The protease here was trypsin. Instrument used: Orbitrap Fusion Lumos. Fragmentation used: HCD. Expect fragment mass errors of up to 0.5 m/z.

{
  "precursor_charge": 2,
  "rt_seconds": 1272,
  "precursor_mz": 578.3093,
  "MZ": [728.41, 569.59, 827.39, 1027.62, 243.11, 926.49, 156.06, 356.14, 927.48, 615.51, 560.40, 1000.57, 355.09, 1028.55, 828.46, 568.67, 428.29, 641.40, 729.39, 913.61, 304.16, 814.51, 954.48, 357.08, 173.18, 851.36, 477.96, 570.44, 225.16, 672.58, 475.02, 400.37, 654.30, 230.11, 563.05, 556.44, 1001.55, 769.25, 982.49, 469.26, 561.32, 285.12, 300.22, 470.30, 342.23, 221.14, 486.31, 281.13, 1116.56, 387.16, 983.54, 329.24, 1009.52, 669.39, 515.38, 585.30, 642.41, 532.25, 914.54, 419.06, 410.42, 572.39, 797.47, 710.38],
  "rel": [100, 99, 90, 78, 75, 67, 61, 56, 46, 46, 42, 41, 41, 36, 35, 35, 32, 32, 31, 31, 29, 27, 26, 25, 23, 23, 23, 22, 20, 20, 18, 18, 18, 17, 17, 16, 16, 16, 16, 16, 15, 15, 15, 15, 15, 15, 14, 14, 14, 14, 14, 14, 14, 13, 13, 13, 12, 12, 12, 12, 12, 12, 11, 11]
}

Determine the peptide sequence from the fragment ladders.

The neutral mass is 1154.604 Da for the 2+ precursor at m/z 578.3093.

y ladder, read from the C-terminal end, beginning with water plus a proton (19.018):
y1 156.06: +137.04 = H
y2 243.11: +87.05 = S
y3 342.23: +99.12 = V
y4 470.30: +128.07 = K/Q
y6 641.40: +171.10 = possibly G + N
y7 728.41: +87.01 = S
y8 827.39: +98.98 = V
y9 926.49: +99.10 = V
y10 1027.62: +101.13 = T
Between the last y ion and the whole peptide (MH+): 127.99 = K/Q

b-ion ladder, read starting at the N-terminus, from a single proton (1.007):
b2 230.11: +229.10 = possibly D + N, or K/Q + T
b3 329.24: +99.13 = V
b4 428.29: +99.05 = V
b5 515.38: +87.09 = S
b6 572.39: +57.01 = G
b8 814.51: +242.12 = possibly E + L/I, or K/Q + N
b9 913.61: +99.10 = V
b10 1000.57: +86.96 = S
Going from the last b ion to the whole peptide (MH+ minus water): 137.03 = H

Given the precursor mass, the b ion at 572.39 and the y ion at 470.30 break bonds that are 113.93 apart: N

The peptide KTVVSGNQVSH is the match, with a theoretical mass of 1154.604 Da. The mass differences alone cannot distinguish K from Q.

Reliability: secure
Fragment assignments: 156.06 y1, 225.16 y2-H2O, 230.11 b2, 243.11 y2, 329.24 b3, 342.23 y3, 400.37 a4, 428.29 b4, 470.30 y4, 515.38 b5, 569.59 precursor-H2O(2+), 572.39 b6, 641.40 y6, 642.41 y6 13C, 669.39 b7-NH3, 710.38 y7-H2O, 728.41 y7, 729.39 y7 13C, 797.47 b8-NH3, 814.51 b8, 827.39 y8, 828.46 y8 13C, 913.61 b9, 914.54 b9 13C, 926.49 y9, 927.48 y9 13C, 982.49 b10-H2O, 1000.57 b10, 1001.55 b10 13C, 1009.52 y10-H2O, 1027.62 y10, 1028.55 y10 13C